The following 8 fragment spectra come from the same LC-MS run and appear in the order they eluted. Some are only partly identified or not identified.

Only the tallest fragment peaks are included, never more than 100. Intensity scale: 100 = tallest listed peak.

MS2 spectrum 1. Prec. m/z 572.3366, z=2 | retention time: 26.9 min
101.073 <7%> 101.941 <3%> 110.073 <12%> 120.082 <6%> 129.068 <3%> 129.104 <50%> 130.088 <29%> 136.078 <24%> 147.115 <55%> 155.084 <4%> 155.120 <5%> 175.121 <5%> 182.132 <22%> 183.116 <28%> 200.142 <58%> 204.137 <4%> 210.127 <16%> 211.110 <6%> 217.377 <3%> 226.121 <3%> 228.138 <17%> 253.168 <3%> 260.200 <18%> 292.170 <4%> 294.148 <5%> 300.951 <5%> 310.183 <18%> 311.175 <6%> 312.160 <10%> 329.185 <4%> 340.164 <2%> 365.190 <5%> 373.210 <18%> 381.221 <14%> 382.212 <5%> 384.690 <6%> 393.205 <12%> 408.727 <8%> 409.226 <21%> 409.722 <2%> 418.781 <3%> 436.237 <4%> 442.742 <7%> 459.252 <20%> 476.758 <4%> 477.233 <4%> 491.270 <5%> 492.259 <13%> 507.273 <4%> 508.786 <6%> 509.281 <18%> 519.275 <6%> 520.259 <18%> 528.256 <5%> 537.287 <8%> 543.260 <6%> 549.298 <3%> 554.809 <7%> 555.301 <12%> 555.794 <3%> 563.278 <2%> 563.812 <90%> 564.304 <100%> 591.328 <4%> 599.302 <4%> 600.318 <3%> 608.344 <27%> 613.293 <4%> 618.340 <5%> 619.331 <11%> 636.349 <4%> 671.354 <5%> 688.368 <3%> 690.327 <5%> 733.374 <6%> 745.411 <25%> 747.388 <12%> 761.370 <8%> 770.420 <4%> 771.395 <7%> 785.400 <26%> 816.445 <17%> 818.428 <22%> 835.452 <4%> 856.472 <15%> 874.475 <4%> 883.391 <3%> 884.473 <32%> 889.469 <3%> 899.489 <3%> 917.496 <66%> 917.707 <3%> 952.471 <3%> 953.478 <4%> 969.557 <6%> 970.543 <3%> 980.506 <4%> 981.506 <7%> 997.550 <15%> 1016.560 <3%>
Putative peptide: LRSENANVIK (confidence 98%)
Precursor error: +15.6 ppm | From protein: Chromosome partition protein Smc (smc, A0A2X0QQ28) | Location: 416-425 | Neutral mass: 1142.659 Da
Ions assigned:
y1-H2O 129.104
y1-NH3 130.088
y1 147.115
b2-NH3 253.168
y2 260.200
b7-NH3^2 384.690
b7^2 393.205
b8^2 442.742
b5 600.318
b6 671.354
y7-NH3 770.420
b7 785.400
y8-H2O 856.472
y8 874.475
b8 884.473
a9 969.557
b9 997.550
Probably co-isolated: QVTAHVQAYK, charge 2, m/z 572.82; its peaks: b2 228.138, y2 310.183, b3 329.185, y3 381.221, y4 509.281, b5 537.287, y6 745.411, y7 816.445, b8 835.452, y8 917.496, y9 1016.560

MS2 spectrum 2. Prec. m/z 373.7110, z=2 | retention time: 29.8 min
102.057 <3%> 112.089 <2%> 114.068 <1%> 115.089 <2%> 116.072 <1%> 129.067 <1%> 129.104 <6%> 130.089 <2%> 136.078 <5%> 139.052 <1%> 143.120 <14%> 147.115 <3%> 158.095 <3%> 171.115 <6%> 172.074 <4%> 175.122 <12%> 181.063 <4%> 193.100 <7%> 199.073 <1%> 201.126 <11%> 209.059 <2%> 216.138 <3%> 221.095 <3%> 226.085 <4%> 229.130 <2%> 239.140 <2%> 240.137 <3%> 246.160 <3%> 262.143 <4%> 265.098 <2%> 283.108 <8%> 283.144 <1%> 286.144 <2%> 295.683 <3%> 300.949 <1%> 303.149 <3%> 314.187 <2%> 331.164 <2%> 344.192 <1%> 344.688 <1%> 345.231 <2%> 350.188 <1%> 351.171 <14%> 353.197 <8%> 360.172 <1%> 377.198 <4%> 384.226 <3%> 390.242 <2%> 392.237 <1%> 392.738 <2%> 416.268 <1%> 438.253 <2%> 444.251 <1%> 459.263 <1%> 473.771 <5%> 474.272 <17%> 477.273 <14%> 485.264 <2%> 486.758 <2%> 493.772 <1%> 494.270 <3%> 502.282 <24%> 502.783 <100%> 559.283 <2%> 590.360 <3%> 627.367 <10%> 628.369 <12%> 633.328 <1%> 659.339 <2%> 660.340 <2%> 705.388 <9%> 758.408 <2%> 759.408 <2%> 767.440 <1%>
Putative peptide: TVNIGDK (confidence 75%) or another sequence or form (confidence 25%)
Neutral mass: 745.407 Da
Ions assigned:
y1-NH3 130.089
y1 147.115
b2 201.126
y2 262.143
b5 485.264

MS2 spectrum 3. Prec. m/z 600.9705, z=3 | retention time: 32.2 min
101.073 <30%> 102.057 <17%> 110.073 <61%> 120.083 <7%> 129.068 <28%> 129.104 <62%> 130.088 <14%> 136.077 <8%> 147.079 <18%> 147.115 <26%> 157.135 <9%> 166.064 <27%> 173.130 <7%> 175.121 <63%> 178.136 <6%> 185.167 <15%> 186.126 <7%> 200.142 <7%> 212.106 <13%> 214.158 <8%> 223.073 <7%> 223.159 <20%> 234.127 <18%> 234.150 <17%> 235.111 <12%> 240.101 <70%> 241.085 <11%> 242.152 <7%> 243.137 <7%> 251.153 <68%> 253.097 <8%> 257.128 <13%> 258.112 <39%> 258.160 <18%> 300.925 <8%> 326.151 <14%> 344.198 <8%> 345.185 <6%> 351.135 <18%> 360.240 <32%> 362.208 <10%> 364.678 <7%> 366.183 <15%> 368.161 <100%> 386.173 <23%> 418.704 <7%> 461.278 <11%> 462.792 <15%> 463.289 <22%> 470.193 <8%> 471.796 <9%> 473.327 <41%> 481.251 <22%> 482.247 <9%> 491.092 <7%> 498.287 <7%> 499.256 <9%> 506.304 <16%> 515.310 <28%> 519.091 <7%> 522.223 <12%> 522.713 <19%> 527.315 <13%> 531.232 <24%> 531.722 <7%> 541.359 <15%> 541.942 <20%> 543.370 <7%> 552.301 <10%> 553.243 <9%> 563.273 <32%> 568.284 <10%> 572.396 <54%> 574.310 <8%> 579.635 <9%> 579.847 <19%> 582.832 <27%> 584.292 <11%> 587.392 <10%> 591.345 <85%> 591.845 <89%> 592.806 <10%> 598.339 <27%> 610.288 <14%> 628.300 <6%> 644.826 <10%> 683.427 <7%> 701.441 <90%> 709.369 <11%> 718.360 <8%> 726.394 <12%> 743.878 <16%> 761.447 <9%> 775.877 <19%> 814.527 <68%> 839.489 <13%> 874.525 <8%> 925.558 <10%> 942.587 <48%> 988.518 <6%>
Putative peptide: LHDFSQSM(+15.99)LQHVQSK (confidence 99%)
Precursor error: +15.1 ppm | From protein: Toxic anion resistance protein (yaaN, A0A1D2LUV1) | Location: 84-98 | Neutral mass: 1799.890 Da
Ions assigned:
immonium Q 101.073
immonium H 110.073
immonium F 120.083
y1-H2O 129.104
y1-NH3 130.088
y1 147.115
a2 223.159
y2 234.150
b2 251.153
b4^2 257.128
y3-H2O 344.198
y3-NH3 345.185
y3 362.208
b6^2 364.678
b3 366.183
y4 461.278
y14^3 563.273
parent-CH4SO^3 579.635
y10-NH3^2 592.806
y5 598.339
y11^2 644.826
y6-NH3 709.369
y12^2 718.360
y6 726.394
y13-CH4SO^2 743.878
y13^2 775.877
y7 839.489

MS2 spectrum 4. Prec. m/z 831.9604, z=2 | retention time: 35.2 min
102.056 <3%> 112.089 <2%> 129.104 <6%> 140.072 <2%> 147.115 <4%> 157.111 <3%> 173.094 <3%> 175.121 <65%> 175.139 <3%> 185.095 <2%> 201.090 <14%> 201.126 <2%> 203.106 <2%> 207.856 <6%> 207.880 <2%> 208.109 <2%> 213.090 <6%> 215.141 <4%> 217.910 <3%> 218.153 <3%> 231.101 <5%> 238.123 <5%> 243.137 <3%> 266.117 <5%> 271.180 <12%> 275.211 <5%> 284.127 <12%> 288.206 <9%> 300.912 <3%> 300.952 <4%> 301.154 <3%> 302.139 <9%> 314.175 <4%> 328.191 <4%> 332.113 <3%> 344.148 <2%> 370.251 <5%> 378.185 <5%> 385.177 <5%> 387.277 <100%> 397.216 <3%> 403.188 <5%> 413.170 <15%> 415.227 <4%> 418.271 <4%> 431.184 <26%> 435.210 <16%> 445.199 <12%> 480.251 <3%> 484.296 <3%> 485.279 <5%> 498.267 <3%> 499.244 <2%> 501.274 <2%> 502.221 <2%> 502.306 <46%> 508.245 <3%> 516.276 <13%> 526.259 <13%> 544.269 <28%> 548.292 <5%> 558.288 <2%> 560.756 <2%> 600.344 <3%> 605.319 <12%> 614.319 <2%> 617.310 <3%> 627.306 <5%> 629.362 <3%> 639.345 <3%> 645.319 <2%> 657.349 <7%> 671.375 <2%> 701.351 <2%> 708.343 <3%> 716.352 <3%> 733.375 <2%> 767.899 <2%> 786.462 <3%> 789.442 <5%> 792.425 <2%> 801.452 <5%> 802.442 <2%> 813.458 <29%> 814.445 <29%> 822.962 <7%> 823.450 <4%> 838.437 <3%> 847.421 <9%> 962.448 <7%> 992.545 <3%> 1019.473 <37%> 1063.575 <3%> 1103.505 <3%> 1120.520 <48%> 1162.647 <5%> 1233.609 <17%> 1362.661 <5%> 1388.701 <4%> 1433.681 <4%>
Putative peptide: KGDTVVATVSSVEDKK (confidence 90%)
Precursor error: +13.6 ppm | From protein: 30S ribosomal protein S1 (rpfA, A0A1D2LUN4) | Location: 15-30 | Neutral mass: 1661.906 Da
Ions assigned:
immonium E 102.056
y1-H2O 129.104
y1 147.115
y2 275.211
b3-NH3 284.127
b3 301.154
b4-NH3 385.177
b5 501.274
b6 600.344
b7 671.375
y7 792.425
parent-H2O^2 822.962
parent-NH3^2 823.450
y9 992.545
y10 1063.575
y11 1162.647
b14 1388.701

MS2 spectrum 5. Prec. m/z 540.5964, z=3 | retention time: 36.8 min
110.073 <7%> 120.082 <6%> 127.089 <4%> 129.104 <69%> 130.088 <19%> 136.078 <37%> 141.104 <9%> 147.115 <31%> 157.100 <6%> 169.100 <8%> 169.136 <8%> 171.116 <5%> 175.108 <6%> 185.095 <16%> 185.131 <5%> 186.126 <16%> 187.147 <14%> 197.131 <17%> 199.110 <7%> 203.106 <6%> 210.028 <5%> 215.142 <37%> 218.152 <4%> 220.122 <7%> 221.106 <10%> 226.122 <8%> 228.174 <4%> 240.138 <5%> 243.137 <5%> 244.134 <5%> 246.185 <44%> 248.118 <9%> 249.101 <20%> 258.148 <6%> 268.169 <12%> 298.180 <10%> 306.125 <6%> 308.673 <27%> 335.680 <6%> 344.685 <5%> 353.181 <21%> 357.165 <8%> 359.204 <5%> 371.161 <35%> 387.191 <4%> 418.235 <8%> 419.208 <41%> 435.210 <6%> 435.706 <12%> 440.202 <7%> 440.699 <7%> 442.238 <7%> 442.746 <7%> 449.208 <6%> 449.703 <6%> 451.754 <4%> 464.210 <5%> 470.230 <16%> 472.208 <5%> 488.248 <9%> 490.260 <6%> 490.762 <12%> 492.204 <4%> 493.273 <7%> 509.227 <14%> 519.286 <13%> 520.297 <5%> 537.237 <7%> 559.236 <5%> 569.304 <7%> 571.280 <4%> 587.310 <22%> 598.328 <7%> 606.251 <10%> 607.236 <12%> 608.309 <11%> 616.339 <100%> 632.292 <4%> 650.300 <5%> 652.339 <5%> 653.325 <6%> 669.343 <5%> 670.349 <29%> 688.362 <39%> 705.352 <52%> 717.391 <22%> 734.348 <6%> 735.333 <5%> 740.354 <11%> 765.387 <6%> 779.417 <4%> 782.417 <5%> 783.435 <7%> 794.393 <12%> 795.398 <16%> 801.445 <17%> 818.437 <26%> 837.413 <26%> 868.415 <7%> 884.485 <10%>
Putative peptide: QHGWDKYPVC(+57.02)MAK (confidence 90%)
Precursor error: +17.8 ppm | From protein: Formate--tetrahydrofolate ligase (fhs, A0A2X0RNJ5) | Location: 478-490 | Neutral mass: 1618.767 Da
Ions assigned:
immonium H 110.073
y1-H2O 129.104
y1-NH3 130.088
immonium Y 136.078
y1 147.115
y2 218.152
b2-H2O 248.118
b2-NH3 249.101
b3-NH3 306.125
y6^2 353.181
int. PVC(+57.02) 357.165
b7-H2O^2 449.208
b7-NH3^2 449.703
b4-NH3 492.204
b4 509.227
b5-H2O 606.251
b5-NH3 607.236
y6 705.352
b6-H2O 734.348
b6-NH3 735.333
y7 868.415
Probably co-isolated: KEETVTITTPTGDVK, charge 3, m/z 540.30; its peaks: y2 246.185, b2 258.148, b3 387.191, y4 418.235, y5 519.286, b5 587.310, y6 616.339, b6 688.362, y7 717.391, b7 801.445, y8 818.437

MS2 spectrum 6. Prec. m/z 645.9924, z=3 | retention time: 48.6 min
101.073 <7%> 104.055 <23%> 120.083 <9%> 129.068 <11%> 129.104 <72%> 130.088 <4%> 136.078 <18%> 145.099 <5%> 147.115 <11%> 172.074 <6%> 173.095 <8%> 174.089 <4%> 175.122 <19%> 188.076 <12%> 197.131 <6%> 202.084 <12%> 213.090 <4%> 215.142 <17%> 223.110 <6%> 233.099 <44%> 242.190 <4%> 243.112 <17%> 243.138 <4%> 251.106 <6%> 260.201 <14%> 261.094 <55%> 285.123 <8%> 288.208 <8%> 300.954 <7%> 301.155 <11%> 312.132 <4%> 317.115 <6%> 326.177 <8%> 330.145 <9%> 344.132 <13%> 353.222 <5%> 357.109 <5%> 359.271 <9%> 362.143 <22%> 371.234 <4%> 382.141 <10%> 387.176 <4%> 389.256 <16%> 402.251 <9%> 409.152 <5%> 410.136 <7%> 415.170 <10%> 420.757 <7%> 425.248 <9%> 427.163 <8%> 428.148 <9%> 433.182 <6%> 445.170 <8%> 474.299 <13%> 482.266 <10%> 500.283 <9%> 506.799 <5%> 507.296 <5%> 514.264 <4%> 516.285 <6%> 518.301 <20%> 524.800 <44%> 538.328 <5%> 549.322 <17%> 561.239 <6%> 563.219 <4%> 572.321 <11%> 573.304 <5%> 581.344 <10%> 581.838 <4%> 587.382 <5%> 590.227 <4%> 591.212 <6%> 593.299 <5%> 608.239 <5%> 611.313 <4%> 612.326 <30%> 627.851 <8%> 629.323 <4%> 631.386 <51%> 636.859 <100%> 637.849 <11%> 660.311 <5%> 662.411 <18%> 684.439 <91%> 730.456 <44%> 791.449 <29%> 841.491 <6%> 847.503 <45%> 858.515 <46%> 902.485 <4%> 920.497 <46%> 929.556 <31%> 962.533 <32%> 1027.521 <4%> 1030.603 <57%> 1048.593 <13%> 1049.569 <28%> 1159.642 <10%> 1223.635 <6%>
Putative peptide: YSFDTVPVGNFHPNSVR (confidence 85%) or another sequence or form (confidence 15%)
Precursor error: +14.4 ppm | From protein: L-serine deaminase (sdaAB, A0A2X0QQU0) | Location: 92-108 | Neutral mass: 1934.955 Da
Ions assigned:
immonium F 120.083
immonium Y 136.078
y1 175.122
a2 223.110
b2-H2O 233.099
b2 251.106
y9^2 514.264
y5 572.321
y11^2 612.326
y9 1027.521
y11 1223.635
Probably co-isolated: METAQVLETIR, charge 2, m/z 645.85; its peaks: b2 261.094, y2 288.208, b3 362.143, y3 389.256, b4 433.182, y4 518.301, b5 561.239, y5 631.386, b6 660.311, y6 730.456, y7 858.515, y8 929.556, y9 1030.603, y10 1159.642

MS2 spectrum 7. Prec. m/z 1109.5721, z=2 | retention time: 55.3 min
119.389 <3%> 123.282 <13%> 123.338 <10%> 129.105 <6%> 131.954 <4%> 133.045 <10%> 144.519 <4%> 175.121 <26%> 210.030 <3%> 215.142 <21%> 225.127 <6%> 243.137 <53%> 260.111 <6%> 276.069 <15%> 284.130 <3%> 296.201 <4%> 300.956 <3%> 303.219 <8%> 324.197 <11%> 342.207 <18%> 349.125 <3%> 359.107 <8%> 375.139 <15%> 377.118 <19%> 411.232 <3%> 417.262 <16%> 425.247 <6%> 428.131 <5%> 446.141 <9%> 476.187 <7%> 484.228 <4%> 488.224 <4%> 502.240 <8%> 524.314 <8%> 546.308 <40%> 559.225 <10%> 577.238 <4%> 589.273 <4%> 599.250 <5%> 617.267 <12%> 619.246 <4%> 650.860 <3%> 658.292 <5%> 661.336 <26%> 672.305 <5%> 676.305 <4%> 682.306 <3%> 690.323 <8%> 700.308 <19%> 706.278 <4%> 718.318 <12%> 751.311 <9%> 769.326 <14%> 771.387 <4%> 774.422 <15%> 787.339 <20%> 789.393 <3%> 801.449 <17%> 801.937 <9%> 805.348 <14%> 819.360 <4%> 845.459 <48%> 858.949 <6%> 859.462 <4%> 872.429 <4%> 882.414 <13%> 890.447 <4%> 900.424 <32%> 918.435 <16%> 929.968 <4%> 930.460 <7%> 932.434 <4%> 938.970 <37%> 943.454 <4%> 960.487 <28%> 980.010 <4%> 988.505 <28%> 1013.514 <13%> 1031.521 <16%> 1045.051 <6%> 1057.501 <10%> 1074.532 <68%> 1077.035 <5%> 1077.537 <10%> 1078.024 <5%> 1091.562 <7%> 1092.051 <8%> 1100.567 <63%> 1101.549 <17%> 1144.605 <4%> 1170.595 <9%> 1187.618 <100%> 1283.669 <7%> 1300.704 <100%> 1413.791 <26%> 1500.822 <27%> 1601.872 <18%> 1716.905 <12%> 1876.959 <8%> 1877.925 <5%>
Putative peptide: ELVC(+57.02)DTSIILNDALDENKR (confidence 99%)
Precursor error: +15.7 ppm | From protein: Adenylosuccinate synthetase (purA, A0A1D2LGJ9) | Location: 198-216 | Neutral mass: 2217.130 Da
Ions assigned:
immonium C(cam) 133.045
y1 175.121
a2 215.142
b2-H2O 225.127
b2 243.137
int. VC(+57.02) 260.111
int. C(+57.02)D 276.069
y2 303.219
b3-H2O 324.197
b3 342.207
int. C(+57.02)DT-H2O 359.107
int. VC(+57.02)D 375.139
int. C(+57.02)DT 377.118
y3 417.262
int. VC(+57.02)DT 476.187
b4-H2O 484.228
int. LVC(+57.02)D 488.224
b4 502.240
y4 546.308
a5 589.273
b5 617.267
y11^2 650.860
y5 661.336
a6 690.323
b6-H2O 700.308
b6 718.318
y6 774.422
b7-H2O 787.339
b7 805.348
y7 845.459
y15^2 858.949
a8 890.447
b8-H2O 900.424
b8 918.435
y16-H2O^2 929.968
y16-NH3^2 930.460
y16^2 938.970
y8-NH3 943.454
y8 960.487
y17^2 988.505
b9-H2O 1013.514
b9 1031.521
y18^2 1045.051
y9-NH3 1057.501
y9 1074.532
parent-H2O^2 1100.567
b10 1144.605
y10-NH3 1170.595
y10 1187.618
y11-NH3 1283.669
y11 1300.704
y12 1413.791
y13 1500.822
y14 1601.872
y15 1716.905

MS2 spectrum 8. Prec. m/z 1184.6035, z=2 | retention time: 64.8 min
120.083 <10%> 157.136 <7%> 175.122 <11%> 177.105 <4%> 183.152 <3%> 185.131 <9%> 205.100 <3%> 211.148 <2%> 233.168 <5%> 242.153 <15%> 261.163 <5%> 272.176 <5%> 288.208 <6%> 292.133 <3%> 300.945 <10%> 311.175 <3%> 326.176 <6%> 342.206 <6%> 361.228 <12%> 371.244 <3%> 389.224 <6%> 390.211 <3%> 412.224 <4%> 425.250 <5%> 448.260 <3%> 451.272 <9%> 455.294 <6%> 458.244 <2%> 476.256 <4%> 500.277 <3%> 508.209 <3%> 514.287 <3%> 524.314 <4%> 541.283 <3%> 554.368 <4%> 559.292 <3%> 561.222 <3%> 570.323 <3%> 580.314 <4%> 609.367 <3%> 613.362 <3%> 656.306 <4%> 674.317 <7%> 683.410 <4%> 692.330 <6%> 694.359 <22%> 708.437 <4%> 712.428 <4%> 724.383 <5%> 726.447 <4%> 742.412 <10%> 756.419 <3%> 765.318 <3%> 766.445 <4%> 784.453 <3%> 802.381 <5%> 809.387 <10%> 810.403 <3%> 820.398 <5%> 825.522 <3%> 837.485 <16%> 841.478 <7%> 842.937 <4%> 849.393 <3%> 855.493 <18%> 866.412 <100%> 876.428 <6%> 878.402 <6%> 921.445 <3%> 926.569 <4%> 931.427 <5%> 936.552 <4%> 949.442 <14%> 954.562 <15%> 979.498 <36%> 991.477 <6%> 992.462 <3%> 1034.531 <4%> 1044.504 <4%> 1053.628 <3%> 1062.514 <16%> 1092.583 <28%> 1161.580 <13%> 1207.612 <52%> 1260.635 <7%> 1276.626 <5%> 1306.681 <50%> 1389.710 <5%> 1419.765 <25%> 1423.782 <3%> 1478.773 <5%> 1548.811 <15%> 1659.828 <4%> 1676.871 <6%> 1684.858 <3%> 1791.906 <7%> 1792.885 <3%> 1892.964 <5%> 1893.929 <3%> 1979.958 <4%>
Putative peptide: ALGFSTDQEIVDLIGDNEYLR (confidence 99%)
Precursor error: +13.9 ppm | From protein: DNA-directed RNA polymerase subunit beta (rpoB, A0A1D2JV75) | Location: 198-218 | Neutral mass: 2367.192 Da
Ions assigned:
immonium F 120.083
a2 157.136
y1 175.122
int. GF-CO 177.105
b2 185.131
int. GF 205.100
b3 242.153
y2 288.208
int. GFS 292.133
int. EIV 342.206
a4 361.228
b4 389.224
a5 448.260
y3 451.272
b5-H2O 458.244
b5 476.256
b6-H2O 559.292
y4 580.314
b7-H2O 674.317
b7 692.330
y5 694.359
b8-H2O 802.381
y6 809.387
b8 820.398
y7-NH3 849.393
y7 866.412
a9 921.445
b9-H2O 931.427
b9 949.442
y8 979.498
a10 1034.531
b10-H2O 1044.504
b10 1062.514
y9 1092.583
y10 1207.612
b12 1276.626
y11 1306.681
b13 1389.710
y12 1419.765
y13 1548.811
y14-NH3 1659.828
y14 1676.871
y15 1791.906
y16 1892.964

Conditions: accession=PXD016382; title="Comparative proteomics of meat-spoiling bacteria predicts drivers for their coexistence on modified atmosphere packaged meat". Experimental condition: material: bacterial cells; medium: meat simulation medium; time: exponential growth phase. The peptides result from digestion with trypsin. Mass spectrometer: Q Exactive HF-X. Fragmentation method: HCD.